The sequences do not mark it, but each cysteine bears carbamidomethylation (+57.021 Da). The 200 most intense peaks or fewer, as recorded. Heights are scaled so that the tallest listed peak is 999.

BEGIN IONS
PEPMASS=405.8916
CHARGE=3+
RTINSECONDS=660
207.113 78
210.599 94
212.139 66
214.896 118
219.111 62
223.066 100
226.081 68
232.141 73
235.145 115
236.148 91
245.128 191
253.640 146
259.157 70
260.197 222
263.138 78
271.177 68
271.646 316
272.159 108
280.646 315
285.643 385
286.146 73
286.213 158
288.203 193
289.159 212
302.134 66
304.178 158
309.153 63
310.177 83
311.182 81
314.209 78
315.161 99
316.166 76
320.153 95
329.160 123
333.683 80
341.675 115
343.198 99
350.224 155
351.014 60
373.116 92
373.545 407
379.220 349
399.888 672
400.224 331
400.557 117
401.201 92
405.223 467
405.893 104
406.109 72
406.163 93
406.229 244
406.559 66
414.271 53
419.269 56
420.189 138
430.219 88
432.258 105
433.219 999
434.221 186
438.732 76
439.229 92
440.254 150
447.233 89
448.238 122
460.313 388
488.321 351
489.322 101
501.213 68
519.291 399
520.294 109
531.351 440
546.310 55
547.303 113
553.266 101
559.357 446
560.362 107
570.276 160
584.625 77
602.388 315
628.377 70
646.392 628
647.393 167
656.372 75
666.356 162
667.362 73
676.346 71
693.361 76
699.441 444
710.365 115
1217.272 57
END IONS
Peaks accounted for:
  288.203 y2
  488.321 y3
  559.357 y4
  646.392 y5
  304.178 b2
  433.219 b3
  570.276 b4
  285.643 b4 2+
  329.160 b5 2+
  271.177 y2-NH3
  628.377 y5-H2O
  448.238 y7-NH3 2+
  320.153 b5-H2O 2+
  399.888 p-H2O 3+
  405.893 p 3+
  501.213 internal-FEHS
  286.146 b4 2+ 13C
  400.224 p-H2O 3+ 13C
  400.557 p-H2O 3+ 13C2
  434.221 b3 13C
  489.322 y3 13C
  560.362 y4 13C
  647.393 y5 13C
Matches:
1. RFEHSAK(+72.02)LR - 90%
Mods: lactylation on K7 | Molecular formula: C53H86N18O15 | Monoisotopic mass: 1214.6520 Da | Mass error: +0.8 ppm | Order not shown by the fragments: R1-F2, L8-R9

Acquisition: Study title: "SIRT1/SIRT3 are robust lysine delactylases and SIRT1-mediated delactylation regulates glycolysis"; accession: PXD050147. The sample material stems from Homo sapiens. Sample conditions: strain: HepG2; material: cells; health: hepatoblastoma; genotype: SIRT1 knockout; extract: lysine lactylation peptide enrichment (pan anti-Kla). Proteins were digested with trypsin. Fragmentation by HCD; spectra measured on Q Exactive HF.